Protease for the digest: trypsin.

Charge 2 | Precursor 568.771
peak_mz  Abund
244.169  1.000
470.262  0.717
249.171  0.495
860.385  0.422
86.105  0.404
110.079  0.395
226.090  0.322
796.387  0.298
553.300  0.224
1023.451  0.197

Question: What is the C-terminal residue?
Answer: Lysine [K].

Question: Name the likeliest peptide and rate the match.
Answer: LYDQM(ox)PEPK, probability 99%

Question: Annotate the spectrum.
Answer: 244.169: y2 +PK, 470.262: y4 +PE, 860.385: y7 +DQM(ox), 1023.451: y8 +Y, 553.300: y5-CH4SO, 796.387: y7-CH4SO

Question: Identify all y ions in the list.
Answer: y2, y4, y7 and y8.

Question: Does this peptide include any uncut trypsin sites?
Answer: Zero missed sites.

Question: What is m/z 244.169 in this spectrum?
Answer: The peak at m/z 244.169 comes from y2, that is, the last 2 residues (PK), charge 1+.

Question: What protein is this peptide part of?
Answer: NADH-quinone oxidoreductase subunit B (nuoB, O25851, Helicobacter pylori), residues 81 to 89.